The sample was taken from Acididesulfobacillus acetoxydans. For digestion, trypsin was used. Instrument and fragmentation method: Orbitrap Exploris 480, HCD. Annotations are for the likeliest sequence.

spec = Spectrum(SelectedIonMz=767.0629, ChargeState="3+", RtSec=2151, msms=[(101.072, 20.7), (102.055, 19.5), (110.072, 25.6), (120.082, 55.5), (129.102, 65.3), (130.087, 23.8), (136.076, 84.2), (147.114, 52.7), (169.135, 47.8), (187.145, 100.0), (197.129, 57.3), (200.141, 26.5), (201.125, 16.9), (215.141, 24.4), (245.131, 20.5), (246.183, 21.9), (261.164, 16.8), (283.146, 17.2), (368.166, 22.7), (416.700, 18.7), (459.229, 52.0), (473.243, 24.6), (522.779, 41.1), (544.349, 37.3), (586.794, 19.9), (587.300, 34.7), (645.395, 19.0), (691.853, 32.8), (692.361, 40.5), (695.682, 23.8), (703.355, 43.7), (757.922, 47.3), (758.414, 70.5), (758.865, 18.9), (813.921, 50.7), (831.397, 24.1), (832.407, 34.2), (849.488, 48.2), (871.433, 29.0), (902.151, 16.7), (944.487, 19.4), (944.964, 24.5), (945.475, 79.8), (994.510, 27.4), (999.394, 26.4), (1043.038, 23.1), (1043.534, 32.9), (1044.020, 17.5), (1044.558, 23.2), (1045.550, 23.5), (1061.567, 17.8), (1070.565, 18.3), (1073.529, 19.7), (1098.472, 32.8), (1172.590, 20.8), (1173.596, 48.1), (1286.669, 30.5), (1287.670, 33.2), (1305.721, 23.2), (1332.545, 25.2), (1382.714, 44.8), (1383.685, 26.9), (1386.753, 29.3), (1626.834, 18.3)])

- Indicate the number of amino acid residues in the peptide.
  It contains 21 residues.

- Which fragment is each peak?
  147.11	y1 +K
544.35	y5
645.40	y6 +T
849.49	y8 +GF
1382.71	y13
691.85	y13^2+
1626.83	y15 +PF
813.92	y15^2+
871.43	y16^2+ +D
944.96	y17^2+ +F
994.51	y18^2+ +V
1043.04	y19^2+ +P
215.14	b2 +TI
129.10	y1-18
130.09	y1-17
197.13	b2-18
187.15	a2
368.17	internal-YGF
459.23	internal-PVFD
703.36	internal-PVFDPF
120.08	Imm-F
136.08	Imm-Y
692.36	y13^2+ 13C
1043.53	y19^2+ 13C

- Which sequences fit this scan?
  TIPVFDPFPDTGYGFTPATKK
Reliability: 0.99

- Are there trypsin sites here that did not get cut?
  1 altogether: after K20.

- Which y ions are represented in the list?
  y1, y5, y6, y8, y13, y15, y16, y17, y18 and y19.

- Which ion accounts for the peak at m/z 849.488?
  m/z 849.488 is due to y8, that is, the last 8 residues (GFTPATKK), charge 1+.

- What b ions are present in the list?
  b2.